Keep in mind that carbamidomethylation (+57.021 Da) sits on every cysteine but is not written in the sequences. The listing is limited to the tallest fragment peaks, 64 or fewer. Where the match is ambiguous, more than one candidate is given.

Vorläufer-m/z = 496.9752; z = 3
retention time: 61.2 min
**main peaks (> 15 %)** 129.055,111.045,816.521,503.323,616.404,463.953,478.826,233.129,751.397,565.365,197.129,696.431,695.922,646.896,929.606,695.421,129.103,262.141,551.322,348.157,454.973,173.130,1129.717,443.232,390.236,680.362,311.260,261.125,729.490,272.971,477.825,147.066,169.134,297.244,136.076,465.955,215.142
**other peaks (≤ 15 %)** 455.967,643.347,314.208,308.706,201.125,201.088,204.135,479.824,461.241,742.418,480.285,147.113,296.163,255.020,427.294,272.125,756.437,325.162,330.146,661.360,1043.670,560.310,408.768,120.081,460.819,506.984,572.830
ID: VPYSIISLLLKDK
Assignment confidence: 99%
Close rivals: none
Elemental formula: C71H121N15O19
Precursor error: +5.0 ppm
Intensity explained: 50%
Source protein: Tyrosine-protein phosphatase non-receptor type 9 (PTPN9, P43378)
Taxon: Homo sapiens
Neutral mass: 1487.904 Da
Fragment annotation:
- 129.103: y1-H2O+
- 136.076: immonium Y
- 147.113: y1+
- 169.134: a2+
- 197.129: b2+
- 262.141: y2+
- 308.706: y5++
- 314.208: internal SII
- 330.146: internal PYS-H2O
- 348.157: internal PYS
- 390.236: y3+
- 408.768: y7++
- 427.294: internal IISL
- 461.241: internal PYSI
- 463.953: y12+++
- 503.323: y4+
- 560.310: b5+
- 565.365: y10++
- 616.404: y5+
- 646.896: y11++
- 661.360: internal PYSIIS
- 695.421: y12++
- 695.922: y12++ 13C
- 729.490: y6+
- 742.418: b7-H2O+
- 816.521: y7+
- 929.606: y8+
- 1129.717: y10+

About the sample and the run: The sample material stems from Homo sapiens. Protease: trypsin. Method used for fragmentation: HCD.